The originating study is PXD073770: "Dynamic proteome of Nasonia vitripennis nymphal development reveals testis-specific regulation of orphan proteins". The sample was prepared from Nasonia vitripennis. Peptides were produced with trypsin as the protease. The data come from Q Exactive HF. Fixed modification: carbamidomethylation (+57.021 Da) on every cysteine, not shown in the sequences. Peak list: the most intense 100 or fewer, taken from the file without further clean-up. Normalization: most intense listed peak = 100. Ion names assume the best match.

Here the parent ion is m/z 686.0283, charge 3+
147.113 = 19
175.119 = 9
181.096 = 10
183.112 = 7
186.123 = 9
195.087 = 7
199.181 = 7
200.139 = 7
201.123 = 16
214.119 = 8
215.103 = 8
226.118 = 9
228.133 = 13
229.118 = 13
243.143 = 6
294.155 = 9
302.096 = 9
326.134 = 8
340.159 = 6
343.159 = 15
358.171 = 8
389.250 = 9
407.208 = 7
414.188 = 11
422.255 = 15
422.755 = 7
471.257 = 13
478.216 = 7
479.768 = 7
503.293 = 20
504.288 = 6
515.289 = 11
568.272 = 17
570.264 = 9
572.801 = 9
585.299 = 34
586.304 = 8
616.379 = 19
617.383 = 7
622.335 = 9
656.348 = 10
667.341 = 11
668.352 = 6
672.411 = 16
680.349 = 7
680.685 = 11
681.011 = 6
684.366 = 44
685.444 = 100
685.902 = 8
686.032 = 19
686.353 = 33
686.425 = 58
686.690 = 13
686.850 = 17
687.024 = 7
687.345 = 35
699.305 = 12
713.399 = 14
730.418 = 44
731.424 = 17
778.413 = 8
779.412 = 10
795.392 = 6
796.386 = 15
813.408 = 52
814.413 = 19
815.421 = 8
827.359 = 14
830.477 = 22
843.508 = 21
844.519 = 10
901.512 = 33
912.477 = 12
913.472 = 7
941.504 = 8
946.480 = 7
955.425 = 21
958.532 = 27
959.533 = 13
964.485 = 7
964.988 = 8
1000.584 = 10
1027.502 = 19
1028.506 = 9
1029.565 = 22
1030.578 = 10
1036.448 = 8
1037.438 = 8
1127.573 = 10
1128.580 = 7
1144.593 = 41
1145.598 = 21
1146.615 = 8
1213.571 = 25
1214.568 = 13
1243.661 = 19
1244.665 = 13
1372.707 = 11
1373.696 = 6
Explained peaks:
147.113 y1 +K
389.250 y3 +NK
503.293 y4 +N
616.379 y5 +L
730.418 y6 +N
843.508 y7 +L
422.255 y7^2+
958.532 y8 +D
479.768 y8^2+
1029.565 y9 +A
515.289 y9^2+
1144.593 y10 +D
572.801 y10^2+
1243.661 y11 +V
622.335 y11^2+
1372.707 y12 +E
964.485 y17^2+
243.143 b2 +KN
358.171 b3 +D
471.257 b4 +I
585.299 b5 +N
684.366 b6 +V
813.408 b7 +E
407.208 b7^2+
912.477 b8 +V
1027.502 b9 +D
1213.571 b11 +AD
713.399 y6-NH3
941.504 y8-NH3
1127.573 y10-NH3
226.118 b2-NH3
340.159 b3-H2O
568.272 b5-NH3
667.341 b6-NH3
795.392 b7-H2O
796.386 b7-NH3
946.480 b17-H2O^2+
680.349 precursor-NH3^3+
186.123 internal NV-CO
200.139 internal IN-CO
201.123 internal DI-CO
214.119 internal NV
215.103 internal VD
228.133 internal IN
229.118 internal DI
302.096 internal DAD
343.159 internal NDI
422.755 y7^2+ isotope
586.304 b5 isotope
617.383 y5 isotope
680.685 precursor-NH3^3+ isotope
731.424 y6 isotope
814.413 b7 isotope
815.421 b7 2nd isotope
913.472 b8 isotope
959.533 y8 isotope
964.988 y17^2+ isotope
1028.506 b9 isotope
1128.580 y10-NH3 isotope
1145.598 y10 isotope
1214.568 b11 isotope
1244.665 y11 isotope
Top candidate: KNDINVEVDADLNLNNKK [very strong, 99%]
Mods: none
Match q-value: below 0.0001
From protein: Apolipophorins (100120378, A0A7M7G5E8)
Protein positions: 1367-1384
Protein's organism: Nasonia vitripennis
Neutral mass: 2055.063 Da
Order not fixed by the main ion series: N16-K17